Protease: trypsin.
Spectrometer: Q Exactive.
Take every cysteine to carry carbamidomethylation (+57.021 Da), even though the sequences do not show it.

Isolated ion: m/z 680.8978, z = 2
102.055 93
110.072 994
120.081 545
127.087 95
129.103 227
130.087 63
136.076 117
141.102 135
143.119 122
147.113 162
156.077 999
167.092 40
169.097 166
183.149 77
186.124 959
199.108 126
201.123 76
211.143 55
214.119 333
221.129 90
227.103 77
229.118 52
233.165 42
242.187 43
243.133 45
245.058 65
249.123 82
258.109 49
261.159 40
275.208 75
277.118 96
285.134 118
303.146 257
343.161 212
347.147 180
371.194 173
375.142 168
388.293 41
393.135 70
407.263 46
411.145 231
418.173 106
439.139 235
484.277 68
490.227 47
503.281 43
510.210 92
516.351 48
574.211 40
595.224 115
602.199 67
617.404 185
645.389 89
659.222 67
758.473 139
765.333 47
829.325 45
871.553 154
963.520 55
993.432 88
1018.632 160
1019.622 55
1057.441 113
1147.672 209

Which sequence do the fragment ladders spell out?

The 2+ precursor at m/z 680.8978 corresponds to a neutral mass of 1359.781 Da.

Stepping through the y ions from the C-terminus, beginning from water plus a proton (19.018):
y1 147.113: +128.095 = K
y2 275.208: +128.095 = K
y3 388.293: +113.085 = L/I
y4 516.351: +128.058 = Q
y5 645.389: +129.038 = E
y6 758.473: +113.084 = L/I
y7 871.553: +113.080 = L/I
y8 1018.632: +147.079 = F
y9 1147.672: +129.040 = E
How far from the last y ion to MH+? 213.12 = a gap (could be G + R, or N + V, in either order)

Stepping through the b ions from the N-terminus, beginning from a proton (1.007):
b2 214.119: +213.112 = a gap (could be G + R, or N + V, in either order)
b3 343.161: +129.042 = E
b4 490.227: +147.066 = F

Combined: [gap 213.112]EFLLEQLKK. These steps give only the mass of each gap. L = Leu or Ile.

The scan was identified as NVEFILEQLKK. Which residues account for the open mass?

NV accounts for the 213.112 gap (calc. 213.111).
Its calculated mass is 1359.776 Da, and the precursor gives 1359.781.

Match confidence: 99%
Ions assigned: 102.055: imm E, 120.081: imm F, 129.103: y1-H2O, 130.087: y1-NH3, 147.113: y1, 186.124: a2, 214.119: b2, 275.208: y2, 343.161: b3, 371.194: internal LEQ, 388.293: y3, 484.277: internal ILEQ, 490.227: b4, 516.351: y4, 645.389: y5, 758.473: y6, 871.553: y7, 1018.632: y8, 1147.672: y9